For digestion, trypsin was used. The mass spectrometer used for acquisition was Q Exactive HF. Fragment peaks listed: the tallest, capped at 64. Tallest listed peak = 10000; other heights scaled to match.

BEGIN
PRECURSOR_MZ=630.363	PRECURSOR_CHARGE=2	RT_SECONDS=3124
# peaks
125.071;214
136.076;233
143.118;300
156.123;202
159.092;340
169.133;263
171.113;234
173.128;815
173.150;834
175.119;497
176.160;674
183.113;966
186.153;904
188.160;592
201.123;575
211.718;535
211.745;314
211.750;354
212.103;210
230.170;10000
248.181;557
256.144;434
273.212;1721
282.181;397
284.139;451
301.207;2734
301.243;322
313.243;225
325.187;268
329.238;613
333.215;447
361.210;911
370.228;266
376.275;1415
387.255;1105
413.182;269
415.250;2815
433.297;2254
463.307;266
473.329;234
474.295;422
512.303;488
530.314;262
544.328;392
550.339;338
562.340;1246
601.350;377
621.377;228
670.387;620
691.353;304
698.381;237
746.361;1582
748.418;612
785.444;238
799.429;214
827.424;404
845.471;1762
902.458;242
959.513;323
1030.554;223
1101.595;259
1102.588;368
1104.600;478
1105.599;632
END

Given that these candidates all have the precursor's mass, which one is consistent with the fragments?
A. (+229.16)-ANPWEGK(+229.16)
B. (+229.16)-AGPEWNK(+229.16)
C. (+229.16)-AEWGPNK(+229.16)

Answer: A
b and y ions matched: 11 for A, 3 for B and 3 for C.

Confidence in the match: 99%
Peak identities:
* 230.170 = cleaved tag
* 415.250 = b2
* 301.207 = b1
* 433.297 = y2
* 845.471 = y5
* 273.212 = a1
* 376.275 = y1
* 562.340 = y3
* 387.255 = a2
* 670.387 = a4
* 748.418 = y4
* 512.303 = b3
* 827.424 = b5
* 544.328 = y3-H2O
* 159.092 = immonium W
* 959.513 = y6
* 413.182 = int PWE
* 698.381 = b4
* 799.429 = a5